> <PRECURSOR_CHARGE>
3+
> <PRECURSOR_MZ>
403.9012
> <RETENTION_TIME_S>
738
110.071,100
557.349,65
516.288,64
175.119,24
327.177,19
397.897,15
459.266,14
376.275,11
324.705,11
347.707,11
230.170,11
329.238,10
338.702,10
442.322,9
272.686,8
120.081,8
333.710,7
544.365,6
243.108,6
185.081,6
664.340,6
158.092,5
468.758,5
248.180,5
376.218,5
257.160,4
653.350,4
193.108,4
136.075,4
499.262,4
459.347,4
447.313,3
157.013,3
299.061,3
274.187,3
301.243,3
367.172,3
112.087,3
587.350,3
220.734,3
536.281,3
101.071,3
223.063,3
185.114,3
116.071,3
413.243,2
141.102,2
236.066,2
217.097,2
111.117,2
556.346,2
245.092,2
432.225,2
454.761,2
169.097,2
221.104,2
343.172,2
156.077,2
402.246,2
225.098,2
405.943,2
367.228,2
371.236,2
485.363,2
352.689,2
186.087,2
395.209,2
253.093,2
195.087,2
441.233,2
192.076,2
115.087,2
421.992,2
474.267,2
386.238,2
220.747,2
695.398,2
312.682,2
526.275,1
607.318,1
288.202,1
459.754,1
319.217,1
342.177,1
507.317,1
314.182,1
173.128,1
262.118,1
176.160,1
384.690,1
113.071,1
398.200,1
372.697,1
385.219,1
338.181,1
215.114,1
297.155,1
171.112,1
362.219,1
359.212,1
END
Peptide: (+229.16)-VLDHGGQVR [secure]
Theoretical neutral mass: 1208.6829 Da
Matched intensity: 69%
Order taken from the database: none
Peaks accounted for:
101.071,imm. Q
110.071,imm. H
112.087,imm. R-NH3
158.092,y1-NH3+
175.119,y1+
186.087,internal-GQ
195.087,internal-HG
225.098,internal-DH-CO
230.170,cleaved tag
243.108,internal-GGQ
253.093,internal-DH
257.160,y2-NH3+
274.187,y2+
301.243,a1+
327.177,y6++
329.238,b1+
338.702,b4-H2O++
342.177,internal-GGQV
347.707,b4++
376.218,b5++
384.690,y7++
385.219,y3-NH3+
397.897,prec-H2O+++
402.246,y3+
432.225,y8-H2O++
441.233,y8++
442.322,b2+
459.266,y4+
459.754,b7-H2O++
468.758,b7++
499.262,y5-NH3+
516.288,y5+
557.349,b3+
653.350,y6+

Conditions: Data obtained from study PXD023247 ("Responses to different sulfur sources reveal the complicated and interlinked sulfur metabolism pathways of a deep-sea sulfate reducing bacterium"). Biological source: Oceanidesulfovibrio marinus. Experimental condition: run type: fraction series; strain: CS1; material: cells. The digest was prepared with trypsin. The instrument was Q Exactive Plus, and the fragmentation method was HCD.